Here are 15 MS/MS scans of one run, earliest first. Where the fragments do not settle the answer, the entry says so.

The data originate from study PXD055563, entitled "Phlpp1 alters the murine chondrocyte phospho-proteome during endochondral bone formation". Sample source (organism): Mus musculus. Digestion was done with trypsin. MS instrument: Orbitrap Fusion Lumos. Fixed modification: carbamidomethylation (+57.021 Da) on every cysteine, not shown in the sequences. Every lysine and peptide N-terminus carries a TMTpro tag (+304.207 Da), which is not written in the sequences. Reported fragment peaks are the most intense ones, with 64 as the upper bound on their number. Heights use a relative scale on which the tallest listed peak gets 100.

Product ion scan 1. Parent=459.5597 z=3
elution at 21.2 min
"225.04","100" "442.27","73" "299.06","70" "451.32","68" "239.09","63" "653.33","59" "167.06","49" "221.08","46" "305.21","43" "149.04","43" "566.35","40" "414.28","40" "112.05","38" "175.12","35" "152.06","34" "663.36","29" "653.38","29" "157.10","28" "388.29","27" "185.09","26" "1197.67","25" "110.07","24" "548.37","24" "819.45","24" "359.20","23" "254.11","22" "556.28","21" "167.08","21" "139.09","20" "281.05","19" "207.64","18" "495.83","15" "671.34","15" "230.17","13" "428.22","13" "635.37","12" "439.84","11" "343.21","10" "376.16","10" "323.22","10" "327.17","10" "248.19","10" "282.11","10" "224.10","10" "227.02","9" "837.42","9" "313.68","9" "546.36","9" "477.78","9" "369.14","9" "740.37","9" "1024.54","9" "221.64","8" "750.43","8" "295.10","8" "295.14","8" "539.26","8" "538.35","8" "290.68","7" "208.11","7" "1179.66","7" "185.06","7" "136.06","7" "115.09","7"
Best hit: HPSPQS(ph)PSR
Probability correct: 0.98
Error: +0.2 ppm
Backbone bonds with an ion: 4 of 8
Protein: Synaptopodin (Synpo, Q8CC35)
Residues whose order the peaks leave open: P2-S3, P4-S6, P7-S8
Peak identities: 110.07 -> H immonium, 175.12 -> y(1), 221.64 -> b(1) 2+, 305.21 -> whole tag, 313.68 -> b(3) 2+, 327.17 -> y(6)-H3PO4 2+, 359.20 -> y(3), 376.16 -> y(6) 2+, 414.28 -> a(1), 428.22 -> y(4)-H3PO4, 442.27 -> b(1), 556.28 -> y(5)-H3PO4, 653.33 -> y(6)-H3PO4, 740.37 -> y(7)-H3PO4, 837.42 -> y(8)-H3PO4

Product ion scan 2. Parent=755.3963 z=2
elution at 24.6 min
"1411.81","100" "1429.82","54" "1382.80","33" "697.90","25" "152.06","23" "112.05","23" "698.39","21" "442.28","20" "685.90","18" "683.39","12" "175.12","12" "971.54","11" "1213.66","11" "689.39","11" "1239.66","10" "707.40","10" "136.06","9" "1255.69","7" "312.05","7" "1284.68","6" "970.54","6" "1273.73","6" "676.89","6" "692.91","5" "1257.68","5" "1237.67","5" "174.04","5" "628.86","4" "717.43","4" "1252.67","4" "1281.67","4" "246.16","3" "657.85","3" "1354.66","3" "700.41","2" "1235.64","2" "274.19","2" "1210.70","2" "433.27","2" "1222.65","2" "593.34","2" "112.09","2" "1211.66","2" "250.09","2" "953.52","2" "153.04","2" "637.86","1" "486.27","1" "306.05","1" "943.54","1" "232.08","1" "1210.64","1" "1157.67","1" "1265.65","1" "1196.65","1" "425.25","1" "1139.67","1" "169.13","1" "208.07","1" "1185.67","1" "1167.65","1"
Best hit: QQRPSS(ph)PVAR
Probability correct: 0.80
Close rivals: QQRPS(ph)SPVAR (confidence 0.10)
Protein: E3 ubiquitin-protein ligase RNF6 (Rnf6, Q9DBU5)
Peak identities (best match): 112.09 -> R-NH3 immonium, 175.12 -> y(1), 246.16 -> y(2), 425.25 -> y(4)-NH3, 433.27 -> b(1), 442.28 -> y(4), 700.41 -> b(3)-NH3, 717.43 -> b(3), 970.54 -> b(6)-H3PO4

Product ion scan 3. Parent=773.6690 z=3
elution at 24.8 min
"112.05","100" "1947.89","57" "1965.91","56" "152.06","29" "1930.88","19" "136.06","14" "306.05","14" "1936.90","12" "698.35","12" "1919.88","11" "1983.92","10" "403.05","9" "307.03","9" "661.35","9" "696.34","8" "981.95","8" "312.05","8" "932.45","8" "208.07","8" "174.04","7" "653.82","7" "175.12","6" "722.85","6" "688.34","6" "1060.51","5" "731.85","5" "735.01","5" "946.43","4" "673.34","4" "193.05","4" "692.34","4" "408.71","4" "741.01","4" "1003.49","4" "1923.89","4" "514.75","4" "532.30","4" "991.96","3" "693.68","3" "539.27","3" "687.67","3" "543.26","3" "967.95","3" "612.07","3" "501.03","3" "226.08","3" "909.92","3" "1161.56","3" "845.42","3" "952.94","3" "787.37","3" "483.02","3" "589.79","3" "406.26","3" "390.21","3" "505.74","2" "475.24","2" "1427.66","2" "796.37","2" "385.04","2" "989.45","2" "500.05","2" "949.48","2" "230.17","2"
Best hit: TGS(ph)ESS(ph)QTGASATSGRNTR
Probability correct: 0.90
Error: -0.4 ppm
Backbone bonds with an ion: 7 of 18
Protein: Eukaryotic translation initiation factor 4B (Eif4b, Q8BGD9)
Residues whose order the peaks leave open: G2-S6, G9-A10, S11-R16, N17-T18
Peak identities: 175.12 -> y(1), 390.21 -> y(3), 406.26 -> b(1), 475.24 -> y(9) 2+, 532.30 -> b(3)-H3PO4, 539.27 -> y(11) 2+, 589.79 -> y(12) 2+, 653.82 -> y(13) 2+, 661.35 -> b(4)-H3PO4, 673.34 -> y(6)-NH3, 688.34 -> y(14)-H3PO4 2+, 731.85 -> y(15)-H3PO4 2+, 741.01 -> precursor-H3PO4 3+, 796.37 -> y(16)-H3PO4 2+, 845.42 -> y(8)-NH3, 932.45 -> y(9)-NH3, 949.48 -> y(9), 1003.49 -> y(10)-NH3, 1060.51 -> y(11)-NH3, 1161.56 -> y(12)-NH3

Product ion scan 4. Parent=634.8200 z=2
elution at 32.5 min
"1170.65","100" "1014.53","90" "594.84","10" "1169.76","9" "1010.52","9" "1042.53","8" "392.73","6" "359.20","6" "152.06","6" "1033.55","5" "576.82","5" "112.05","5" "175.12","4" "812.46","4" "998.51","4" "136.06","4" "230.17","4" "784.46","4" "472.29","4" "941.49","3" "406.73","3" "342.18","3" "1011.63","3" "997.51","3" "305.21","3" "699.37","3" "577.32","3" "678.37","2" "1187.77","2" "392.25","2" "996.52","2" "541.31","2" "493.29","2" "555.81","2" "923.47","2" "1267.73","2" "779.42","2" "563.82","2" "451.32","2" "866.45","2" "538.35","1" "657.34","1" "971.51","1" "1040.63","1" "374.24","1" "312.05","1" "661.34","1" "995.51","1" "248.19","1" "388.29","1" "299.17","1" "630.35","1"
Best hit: STHS(ph)LPSR
Probability correct: 0.90
Error: +0.6 ppm
Backbone bonds with an ion: 6 of 7
Protein: Protein transport protein Sec16A (Sec16a, E9QAT4)
Residues whose order the peaks leave open: P6-S7
Peak identities: 175.12 -> y(1), 305.21 -> whole tag, 342.18 -> y(3)-NH3, 359.20 -> y(3), 392.25 -> b(1), 406.73 -> b(5)-H3PO4 2+, 472.29 -> y(4), 493.29 -> b(2), 541.31 -> y(5)-H3PO4, 630.35 -> b(3), 678.37 -> y(6)-H3PO4, 699.37 -> b(4)-H3PO4, 779.42 -> y(7)-H3PO4, 812.46 -> b(5)-H3PO4

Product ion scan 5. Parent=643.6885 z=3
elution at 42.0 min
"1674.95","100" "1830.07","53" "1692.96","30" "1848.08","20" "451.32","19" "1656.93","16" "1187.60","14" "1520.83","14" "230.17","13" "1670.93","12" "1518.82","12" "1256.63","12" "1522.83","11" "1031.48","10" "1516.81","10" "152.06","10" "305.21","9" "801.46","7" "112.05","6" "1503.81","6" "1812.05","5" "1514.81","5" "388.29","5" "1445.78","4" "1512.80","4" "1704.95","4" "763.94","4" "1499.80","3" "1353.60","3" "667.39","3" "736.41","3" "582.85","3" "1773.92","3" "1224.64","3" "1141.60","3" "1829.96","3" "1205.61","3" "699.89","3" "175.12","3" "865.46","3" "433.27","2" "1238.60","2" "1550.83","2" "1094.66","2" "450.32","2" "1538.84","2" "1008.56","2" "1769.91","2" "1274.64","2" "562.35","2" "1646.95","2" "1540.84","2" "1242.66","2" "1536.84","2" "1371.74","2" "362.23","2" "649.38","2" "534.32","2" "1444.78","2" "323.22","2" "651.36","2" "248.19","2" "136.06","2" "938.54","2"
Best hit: GATKES(ph)SEK
Probability correct: 0.90
Error: -0.0 ppm
Backbone bonds with an ion: 5 of 8
Protein: RNA-binding protein with serine-rich domain 1 (Rnps1, Q99M28)
Residues whose order the peaks leave open: K4-S6, S7-E8
Peak identities: 305.21 -> whole tag, 362.23 -> b(1), 433.27 -> b(2), 451.32 -> y(1), 534.32 -> b(3), 562.35 -> y(2)-H2O, 582.85 -> b(6)-H3PO4 2+, 649.38 -> y(3)-H2O, 667.39 -> y(3), 736.41 -> y(4)-H3PO4, 865.46 -> y(5)-H3PO4

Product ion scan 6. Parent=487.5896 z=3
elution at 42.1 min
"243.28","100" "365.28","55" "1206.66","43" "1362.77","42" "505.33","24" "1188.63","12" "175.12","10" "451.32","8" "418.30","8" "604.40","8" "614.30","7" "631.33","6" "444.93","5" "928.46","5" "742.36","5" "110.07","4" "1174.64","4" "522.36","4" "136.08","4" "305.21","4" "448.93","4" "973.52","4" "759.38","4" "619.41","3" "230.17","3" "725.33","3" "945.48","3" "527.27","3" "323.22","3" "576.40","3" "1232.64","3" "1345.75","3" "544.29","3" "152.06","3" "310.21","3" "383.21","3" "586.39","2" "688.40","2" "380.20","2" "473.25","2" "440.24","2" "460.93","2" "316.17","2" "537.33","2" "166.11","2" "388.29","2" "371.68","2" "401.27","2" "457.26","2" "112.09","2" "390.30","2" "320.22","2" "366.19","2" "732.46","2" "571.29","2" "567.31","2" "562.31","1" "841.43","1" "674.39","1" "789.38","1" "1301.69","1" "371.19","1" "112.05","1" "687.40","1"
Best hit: LSVQSSGS(ph)RR
Probability correct: 0.65
Close rivals: LSVQS(ph)SGSRR (confidence 0.15); LSVQSS(ph)GSRR (confidence 0.15)
Protein: Exocyst complex component 1 (Exoc1, Q8R3S6)
Peak identities (best match): 112.09 -> R-NH3 immonium, 166.11 -> y(2) 2+, 175.12 -> y(1), 305.21 -> whole tag, 316.17 -> y(6)-H3PO4 2+, 380.20 -> y(7)-H3PO4 2+, 390.30 -> a(1), 418.30 -> b(1), 457.26 -> y(4)-H3PO4, 473.25 -> y(9)-H3PO4 2+, 505.33 -> b(2), 544.29 -> y(5)-H3PO4, 576.40 -> a(3), 586.39 -> b(3)-H2O, 604.40 -> b(3), 631.33 -> y(6)-H3PO4, 732.46 -> b(4), 759.38 -> y(7)-H3PO4, 945.48 -> y(9)-H3PO4

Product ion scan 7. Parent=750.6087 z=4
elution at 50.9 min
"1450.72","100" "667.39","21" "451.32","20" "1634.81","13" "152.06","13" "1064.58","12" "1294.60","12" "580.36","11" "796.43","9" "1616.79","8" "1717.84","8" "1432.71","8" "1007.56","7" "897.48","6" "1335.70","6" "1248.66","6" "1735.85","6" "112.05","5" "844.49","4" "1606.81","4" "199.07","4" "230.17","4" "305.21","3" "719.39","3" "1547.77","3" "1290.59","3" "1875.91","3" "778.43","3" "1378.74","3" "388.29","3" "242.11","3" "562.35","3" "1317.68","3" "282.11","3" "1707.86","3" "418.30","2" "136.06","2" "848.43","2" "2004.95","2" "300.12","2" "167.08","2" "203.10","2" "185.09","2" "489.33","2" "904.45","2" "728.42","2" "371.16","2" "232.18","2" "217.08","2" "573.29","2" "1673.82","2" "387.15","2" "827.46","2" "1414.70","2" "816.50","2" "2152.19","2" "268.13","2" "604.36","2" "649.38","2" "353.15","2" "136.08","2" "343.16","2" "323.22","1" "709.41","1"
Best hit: RTGGPAYGPSSDPSTAS(ph)ETESEK
Probability correct: 0.65
Close rivals: RTGGPAYGPSSDPS(ph)TASETESEK (confidence 0.30); RTGGPAYGPSSDPST(ph)ASETESEK (confidence 0.05)
Protein: RNA-binding protein FXR2 (Fxr2, Q9WVR4)
Peak identities (best match): 136.08 -> Y immonium, 167.08 -> internal-PS-H2O, 185.09 -> internal-PS, 199.07 -> internal-ES-H2O, 217.08 -> internal-ES, 242.11 -> internal-GPS, 282.11 -> internal-SDP-H2O, 300.12 -> internal-SDP, 305.21 -> whole tag, 387.15 -> internal-PSSD, 451.32 -> y(1), 562.35 -> y(2)-H2O, 580.36 -> y(2), 649.38 -> y(3)-H2O, 667.39 -> y(3), 778.43 -> y(4)-H2O, 796.43 -> y(4), 816.50 -> a(6), 827.46 -> b(6)-NH3, 844.49 -> b(6), 897.48 -> y(5), 1007.56 -> b(7), 1064.58 -> b(8), 1248.66 -> b(10), 1317.68 -> b(11)-H2O, 1335.70 -> b(11), 1432.71 -> b(12)-H2O, 1450.72 -> b(12), 1547.77 -> b(13), 1606.81 -> a(14), 1616.79 -> b(14)-H2O, 1634.81 -> b(14), 1707.86 -> a(15), 1717.84 -> b(15)-H2O, 1735.85 -> b(15), 1875.91 -> b(17)-H3PO4, 2004.95 -> b(18)-H3PO4

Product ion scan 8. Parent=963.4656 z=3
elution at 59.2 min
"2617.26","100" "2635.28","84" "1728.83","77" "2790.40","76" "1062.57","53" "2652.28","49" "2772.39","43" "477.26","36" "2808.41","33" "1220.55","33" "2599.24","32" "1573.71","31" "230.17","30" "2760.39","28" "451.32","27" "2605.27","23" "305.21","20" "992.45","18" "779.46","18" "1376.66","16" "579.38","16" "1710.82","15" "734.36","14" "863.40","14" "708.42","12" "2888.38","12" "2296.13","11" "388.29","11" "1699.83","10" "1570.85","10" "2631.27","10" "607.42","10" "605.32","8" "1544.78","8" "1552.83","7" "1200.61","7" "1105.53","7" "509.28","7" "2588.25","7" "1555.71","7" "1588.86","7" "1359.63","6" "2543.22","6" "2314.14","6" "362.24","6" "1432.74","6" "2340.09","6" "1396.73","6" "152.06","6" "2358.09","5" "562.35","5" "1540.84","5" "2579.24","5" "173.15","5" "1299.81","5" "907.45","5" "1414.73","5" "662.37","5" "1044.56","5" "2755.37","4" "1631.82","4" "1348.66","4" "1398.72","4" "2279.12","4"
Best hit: GDQEEELDRPVSS(ph)PGEAEQK
Probability correct: 0.85
Close rivals: GDQEEELDRPVS(ph)SPGEAEQK (confidence 0.15)
Error: +0.6 ppm
Backbone bonds with an ion: 14 of 19
Protein: Zinc finger ZZ-type and EF-hand domain-containing protein 1 (Zzef1, Q5SSH7)
Residues whose order the peaks leave open: P10-S13, P14-E16
Peak identities (best match): 305.21 -> whole tag, 362.24 -> b(1), 451.32 -> y(1), 477.26 -> b(2), 562.35 -> y(2)-NH3, 579.38 -> y(2), 605.32 -> b(3), 708.42 -> y(3), 734.36 -> b(4), 779.46 -> y(4), 863.40 -> b(5), 992.45 -> b(6), 1044.56 -> y(7)-H2O, 1062.57 -> y(7), 1105.53 -> b(7), 1220.55 -> b(8), 1348.66 -> a(9), 1359.63 -> b(9)-NH3, 1376.66 -> b(9), 1570.85 -> y(12)-H3PO4, 1728.83 -> b(13)-H3PO4, 2314.14 -> y(18)-H3PO4, 2340.09 -> b(19)-H3PO4, 2888.38 -> precursor

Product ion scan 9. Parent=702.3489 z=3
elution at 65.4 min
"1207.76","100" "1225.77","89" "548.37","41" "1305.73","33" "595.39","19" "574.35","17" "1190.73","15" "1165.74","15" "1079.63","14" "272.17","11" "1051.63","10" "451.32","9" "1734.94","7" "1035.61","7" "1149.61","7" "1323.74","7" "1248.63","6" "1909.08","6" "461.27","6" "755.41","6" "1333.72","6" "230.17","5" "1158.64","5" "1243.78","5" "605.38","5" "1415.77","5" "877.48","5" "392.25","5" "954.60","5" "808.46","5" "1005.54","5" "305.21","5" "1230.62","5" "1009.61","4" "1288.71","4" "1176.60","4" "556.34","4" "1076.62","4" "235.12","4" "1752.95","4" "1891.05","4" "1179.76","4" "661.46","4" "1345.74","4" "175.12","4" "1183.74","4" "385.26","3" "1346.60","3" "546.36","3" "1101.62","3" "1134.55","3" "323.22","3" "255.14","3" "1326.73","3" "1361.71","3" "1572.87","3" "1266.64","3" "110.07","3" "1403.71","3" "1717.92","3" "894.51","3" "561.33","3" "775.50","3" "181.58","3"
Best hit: SS(ph)LPHS(ph)QENLPK
Probability correct: 0.95
Error: -0.2 ppm
Backbone bonds with an ion: 5 of 11
Protein: Interferon regulatory factor 3 (Irf3, P70671)
Residues whose order the peaks leave open: S2-E8
Peak identities: 110.07 -> H immonium, 305.21 -> whole tag, 392.25 -> b(1), 451.32 -> y(1), 461.27 -> b(2)-H3PO4, 548.37 -> y(2), 574.35 -> b(3)-H3PO4, 661.46 -> y(3), 775.50 -> y(4), 808.46 -> b(5)-H3PO4, 1101.62 -> y(7)-H3PO4, 1346.60 -> b(9)-H3PO4

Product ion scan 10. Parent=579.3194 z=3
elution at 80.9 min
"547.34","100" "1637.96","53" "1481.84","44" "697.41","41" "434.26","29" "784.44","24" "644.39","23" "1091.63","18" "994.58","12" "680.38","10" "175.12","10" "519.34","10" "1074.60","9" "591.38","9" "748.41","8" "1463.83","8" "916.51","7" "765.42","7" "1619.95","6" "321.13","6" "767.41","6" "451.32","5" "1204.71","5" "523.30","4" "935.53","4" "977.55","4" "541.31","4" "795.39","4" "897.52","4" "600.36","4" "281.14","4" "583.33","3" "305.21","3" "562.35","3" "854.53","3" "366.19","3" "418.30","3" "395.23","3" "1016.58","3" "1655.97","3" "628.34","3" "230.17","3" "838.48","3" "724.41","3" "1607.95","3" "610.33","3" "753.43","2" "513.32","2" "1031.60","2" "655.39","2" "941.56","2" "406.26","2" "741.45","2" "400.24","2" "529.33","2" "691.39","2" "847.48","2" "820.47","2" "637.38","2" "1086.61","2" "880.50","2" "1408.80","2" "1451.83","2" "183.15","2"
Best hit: ELPPLSPSLS(ph)RR
Probability correct: 0.90
Close rivals: ELPPLSPS(ph)LSRR (confidence 0.05)
Error: +0.5 ppm
Backbone bonds with an ion: 7 of 11
Protein: Pleckstrin homology-like domain family B member 1 (Phldb1, Q6PDH0)
Residues whose order the peaks leave open: P7-R11
Peak identities (best match): 175.12 -> y(1), 305.21 -> whole tag, 395.23 -> internal-PPLS, 400.24 -> y(3)-H3PO4, 406.26 -> a(1), 434.26 -> b(1), 513.32 -> y(4)-H3PO4, 519.34 -> a(2), 529.33 -> b(2)-H2O, 547.34 -> b(2), 600.36 -> y(5)-H3PO4, 644.39 -> b(3), 697.41 -> y(6)-H3PO4, 741.45 -> b(4), 784.44 -> y(7)-H3PO4, 795.39 -> y(6), 854.53 -> b(5), 897.52 -> y(8)-H3PO4, 941.56 -> b(6), 994.58 -> y(9)-H3PO4, 1091.63 -> y(10)-H3PO4, 1204.71 -> y(11)-H3PO4

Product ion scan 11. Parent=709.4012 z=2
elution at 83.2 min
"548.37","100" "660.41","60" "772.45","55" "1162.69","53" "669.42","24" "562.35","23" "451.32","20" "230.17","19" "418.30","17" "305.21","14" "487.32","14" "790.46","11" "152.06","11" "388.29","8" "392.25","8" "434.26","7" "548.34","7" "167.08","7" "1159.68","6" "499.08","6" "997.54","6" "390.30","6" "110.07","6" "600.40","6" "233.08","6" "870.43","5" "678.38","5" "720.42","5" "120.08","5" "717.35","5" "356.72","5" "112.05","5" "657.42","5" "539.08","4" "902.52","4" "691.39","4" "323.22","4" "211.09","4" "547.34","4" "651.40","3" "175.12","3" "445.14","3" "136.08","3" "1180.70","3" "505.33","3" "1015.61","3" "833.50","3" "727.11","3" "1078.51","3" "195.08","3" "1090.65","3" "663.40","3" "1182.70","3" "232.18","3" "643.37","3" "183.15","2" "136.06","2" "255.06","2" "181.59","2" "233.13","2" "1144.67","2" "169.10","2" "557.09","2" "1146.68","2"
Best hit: LS(ph)LGDPK
Probability correct: 0.99
Error: +0.3 ppm
Backbone bonds with an ion: 6 of 6
Protein: Insulin receptor substrate 1 (Irs1, P35569)
Residues whose order the peaks leave open: none
Peak identities: 305.21 -> whole tag, 390.30 -> a(1), 418.30 -> b(1), 451.32 -> y(1), 487.32 -> b(2)-H3PO4, 548.37 -> y(2), 600.40 -> b(3)-H3PO4, 657.42 -> b(4)-H3PO4, 660.41 -> precursor-H3PO4 2+, 663.40 -> y(3), 720.42 -> y(4), 772.45 -> b(5)-H3PO4, 833.50 -> y(5), 870.43 -> b(5), 902.52 -> y(6)-H3PO4

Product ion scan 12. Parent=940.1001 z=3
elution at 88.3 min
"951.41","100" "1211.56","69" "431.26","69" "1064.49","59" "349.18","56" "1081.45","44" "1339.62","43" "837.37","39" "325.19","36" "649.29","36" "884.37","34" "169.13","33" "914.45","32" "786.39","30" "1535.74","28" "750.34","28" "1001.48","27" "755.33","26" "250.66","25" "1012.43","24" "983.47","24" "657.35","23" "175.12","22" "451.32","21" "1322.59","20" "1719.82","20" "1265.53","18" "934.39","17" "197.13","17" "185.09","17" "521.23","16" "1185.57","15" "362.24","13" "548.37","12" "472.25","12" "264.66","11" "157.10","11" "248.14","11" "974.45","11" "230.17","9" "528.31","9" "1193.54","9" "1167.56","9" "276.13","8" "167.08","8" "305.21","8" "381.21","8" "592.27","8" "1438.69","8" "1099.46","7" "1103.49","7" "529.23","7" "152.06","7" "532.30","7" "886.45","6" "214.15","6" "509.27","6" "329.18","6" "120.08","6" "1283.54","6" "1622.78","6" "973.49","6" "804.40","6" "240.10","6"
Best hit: GS(ph)PEEQSPSPVQFINSTGAGDSSR
Probability correct: 0.99
Error: +0.2 ppm
Backbone bonds with an ion: 20 of 23
Protein: Centrosomal protein of 41 kDa (Cep41, Q99NF3)
Residues whose order the peaks leave open: P3-E4, G20-D21
Peak identities: 120.08 -> F immonium, 157.10 -> internal-SP-CO, 167.08 -> internal-SP-H2O, 169.13 -> internal-PV-CO, 175.12 -> y(1), 185.09 -> internal-SP, 197.13 -> internal-PV, 248.14 -> internal-QF-CO, 276.13 -> internal-QF, 305.21 -> whole tag, 325.19 -> internal-PVQ, 349.18 -> y(3), 362.24 -> b(1), 381.21 -> internal-PSPV, 431.26 -> b(2)-H3PO4, 472.25 -> internal-PVQF, 509.27 -> internal-PSPVQ, 521.23 -> y(5), 528.31 -> b(3)-H3PO4, 529.23 -> b(2), 592.27 -> y(6), 649.29 -> y(7), 657.35 -> b(4)-H3PO4, 750.34 -> y(8), 755.33 -> b(4), 786.39 -> b(5)-H3PO4, 837.37 -> y(9), 884.37 -> b(5), 914.45 -> b(6)-H3PO4, 934.39 -> y(10)-NH3, 951.41 -> y(10), 1001.48 -> b(7)-H3PO4, 1012.43 -> b(6), 1064.49 -> y(11), 1081.45 -> b(7)-H2O, 1099.46 -> b(7), 1185.57 -> b(9)-H3PO4, 1193.54 -> y(12)-H2O, 1211.56 -> y(12), 1265.53 -> b(9)-H2O, 1283.54 -> b(9), 1322.59 -> y(13)-NH3, 1339.62 -> y(13), 1438.69 -> y(14), 1535.74 -> y(15), 1622.78 -> y(16), 1719.82 -> y(17)

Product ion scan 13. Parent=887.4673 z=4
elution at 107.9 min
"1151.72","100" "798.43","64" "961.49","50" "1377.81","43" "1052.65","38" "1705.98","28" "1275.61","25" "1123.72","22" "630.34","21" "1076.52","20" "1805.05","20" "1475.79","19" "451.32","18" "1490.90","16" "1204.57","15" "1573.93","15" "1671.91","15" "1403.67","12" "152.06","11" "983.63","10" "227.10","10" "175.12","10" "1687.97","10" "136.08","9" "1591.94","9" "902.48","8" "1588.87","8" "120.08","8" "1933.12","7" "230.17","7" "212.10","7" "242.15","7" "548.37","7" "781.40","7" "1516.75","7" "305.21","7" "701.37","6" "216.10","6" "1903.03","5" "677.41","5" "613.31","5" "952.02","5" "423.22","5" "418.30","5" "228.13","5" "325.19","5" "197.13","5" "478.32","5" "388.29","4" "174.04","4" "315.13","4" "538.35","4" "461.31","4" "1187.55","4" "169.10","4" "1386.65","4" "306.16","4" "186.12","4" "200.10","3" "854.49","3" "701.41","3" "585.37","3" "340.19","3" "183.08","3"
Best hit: RPVVGAVS(ph)VPELTNVQLQAQDYPAPNIMR
Probability correct: 0.99
Error: +0.3 ppm
Backbone bonds with an ion: 17 of 28
Protein: Tyrosine-protein phosphatase non-receptor type 21 (Ptpn21, Q62136)
Residues whose order the peaks leave open: P2-V7, S8-E11, T13-N14, P25-I27
Peak identities: 136.08 -> Y immonium, 169.10 -> internal-PA, 175.12 -> y(1), 197.13 -> internal-PV, 200.10 -> internal-QA, 212.10 -> internal-PN, 216.10 -> internal-TN, 227.10 -> internal-PE, 228.13 -> internal-VQ, 242.15 -> internal-QL, 305.21 -> whole tag, 306.16 -> y(2), 315.13 -> internal-AQD, 325.19 -> internal-PNI, 340.19 -> internal-PEL, 461.31 -> b(1), 613.31 -> y(5)-NH3, 630.34 -> y(5), 701.37 -> y(6), 781.40 -> y(7)-NH3, 798.43 -> y(7), 902.48 -> b(14) 2+, 952.02 -> b(15) 2+, 961.49 -> y(8), 983.63 -> b(7), 1052.65 -> b(8)-H3PO4, 1076.52 -> y(9), 1151.72 -> b(9)-H3PO4, 1187.55 -> y(10)-NH3, 1204.57 -> y(10), 1275.61 -> y(11), 1377.81 -> b(11)-H3PO4, 1386.65 -> y(12)-NH3, 1403.67 -> y(12), 1475.79 -> b(11), 1490.90 -> b(12)-H3PO4, 1516.75 -> y(13), 1588.87 -> b(12), 1591.94 -> b(13)-H3PO4, 1671.91 -> b(13)-H2O, 1705.98 -> b(14)-H3PO4, 1805.05 -> b(15)-H3PO4, 1903.03 -> b(15), 1933.12 -> b(16)-H3PO4

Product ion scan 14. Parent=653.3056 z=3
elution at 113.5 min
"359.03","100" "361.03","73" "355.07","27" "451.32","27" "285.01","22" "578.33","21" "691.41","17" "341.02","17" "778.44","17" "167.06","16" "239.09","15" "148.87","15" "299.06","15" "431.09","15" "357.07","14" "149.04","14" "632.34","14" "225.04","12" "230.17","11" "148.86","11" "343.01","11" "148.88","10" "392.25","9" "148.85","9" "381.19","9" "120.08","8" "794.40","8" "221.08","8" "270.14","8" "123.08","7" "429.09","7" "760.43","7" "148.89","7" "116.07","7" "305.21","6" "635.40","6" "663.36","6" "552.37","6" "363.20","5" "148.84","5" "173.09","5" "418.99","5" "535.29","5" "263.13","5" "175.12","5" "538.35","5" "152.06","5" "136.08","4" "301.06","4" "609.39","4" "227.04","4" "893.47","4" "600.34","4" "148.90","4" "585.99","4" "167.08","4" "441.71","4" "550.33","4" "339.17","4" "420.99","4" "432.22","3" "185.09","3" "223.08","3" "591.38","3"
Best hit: SWLSPSVS(ph)PPVS(ph)PGP
Probability correct: 0.65
Close rivals: SWLSPS(ph)VSPPVS(ph)PGP (confidence 0.25); SWLSPS(ph)VS(ph)PPVSPGP (confidence 0.10)
Protein: Cyanocobalamin reductase / alkylcobalamin dealkylase (Mmachc, Q9CZD0)
Peak identities (best match): 116.07 -> y(1), 173.09 -> y(2), 270.14 -> y(3), 305.21 -> whole tag, 339.17 -> y(4)-H3PO4, 392.25 -> b(1), 535.29 -> y(6)-H3PO4, 550.33 -> a(2), 578.33 -> b(2), 632.34 -> y(7)-H3PO4, 691.41 -> b(3), 760.43 -> b(4)-H2O, 778.44 -> b(4)

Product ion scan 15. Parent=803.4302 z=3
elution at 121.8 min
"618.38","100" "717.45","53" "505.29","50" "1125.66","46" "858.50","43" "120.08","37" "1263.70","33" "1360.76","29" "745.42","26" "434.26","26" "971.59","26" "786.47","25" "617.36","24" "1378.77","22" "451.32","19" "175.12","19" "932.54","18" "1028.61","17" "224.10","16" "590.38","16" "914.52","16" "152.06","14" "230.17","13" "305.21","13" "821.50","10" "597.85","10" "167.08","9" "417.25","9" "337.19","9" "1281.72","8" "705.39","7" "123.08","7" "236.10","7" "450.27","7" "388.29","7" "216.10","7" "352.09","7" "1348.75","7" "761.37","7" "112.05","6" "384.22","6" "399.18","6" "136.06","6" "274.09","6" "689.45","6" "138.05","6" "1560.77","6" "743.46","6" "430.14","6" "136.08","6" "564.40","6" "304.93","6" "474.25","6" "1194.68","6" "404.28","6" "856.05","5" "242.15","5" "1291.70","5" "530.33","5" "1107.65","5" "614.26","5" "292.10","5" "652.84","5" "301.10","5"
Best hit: EALVSQPSS(ph)PGLLQSLLER
Probability correct: 0.95
Error: +0.1 ppm
Backbone bonds with an ion: 14 of 18
Protein: Lysine-specific demethylase 5C (Kdm5c, P41230)
Residues whose order the peaks leave open: S5-Q6, P7-S9, L17-E18
Peak identities: 175.12 -> y(1), 216.10 -> internal-SQ, 242.15 -> internal-LQ, 305.21 -> whole tag, 352.09 -> internal-PSS(ph), 417.25 -> y(3), 434.26 -> b(1), 505.29 -> b(2), 530.33 -> y(4), 590.38 -> a(3), 597.85 -> y(11)-H3PO4 2+, 617.36 -> y(5), 618.38 -> b(3), 689.45 -> a(4), 717.45 -> b(4), 745.42 -> y(6), 786.47 -> b(5)-H2O, 858.50 -> y(7), 914.52 -> b(6)-H2O, 932.54 -> b(6), 971.59 -> y(8), 1028.61 -> y(9), 1107.65 -> y(10)-H2O, 1125.66 -> y(10), 1194.68 -> y(11)-H3PO4, 1281.72 -> y(12)-H3PO4, 1378.77 -> y(13)-H3PO4